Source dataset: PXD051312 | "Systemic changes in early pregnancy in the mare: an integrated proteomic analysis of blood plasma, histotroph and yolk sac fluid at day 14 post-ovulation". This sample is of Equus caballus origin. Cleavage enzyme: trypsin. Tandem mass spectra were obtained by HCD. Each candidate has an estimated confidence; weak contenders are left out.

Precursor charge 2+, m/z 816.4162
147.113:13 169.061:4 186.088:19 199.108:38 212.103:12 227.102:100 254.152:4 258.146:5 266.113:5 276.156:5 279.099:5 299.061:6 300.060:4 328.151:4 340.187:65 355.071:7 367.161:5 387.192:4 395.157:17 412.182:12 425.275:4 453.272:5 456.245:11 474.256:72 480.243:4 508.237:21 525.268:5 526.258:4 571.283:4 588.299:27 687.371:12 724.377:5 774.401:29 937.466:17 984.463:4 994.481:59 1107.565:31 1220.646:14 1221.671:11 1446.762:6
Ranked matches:
1) ANPELLGYSVNPTEK (confidence 99%)
Theoretical neutral mass: 1630.8203 Da; Mass error: -1.5 ppm; Backbone bonds with an ion: 11 of 14; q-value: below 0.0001; Source protein: Amine oxidase (LOC100147151, F7CWC8); Protein positions: 159-173; Order not fixed by the main ion series: A1-N2, P3-E4, P12-T13
Explained peaks: y1 147.113, y2 276.156, y4 474.256, y5 588.299, y6 687.371, y7 774.401, y8 937.466, y9 994.481, y10 1107.565, y11 1220.646, y13 1446.762, b2 186.088, b4 412.182, b5 525.268, y2-H2O 258.146, y4-H2O 456.245, b2-NH3 169.061, b3-NH3 266.113, b4-NH3 395.157, b5-NH3 508.237, int PT 199.108, int NP 212.103, int PE 227.102, int PTE 328.151, int PEL 340.187, int PELL 453.272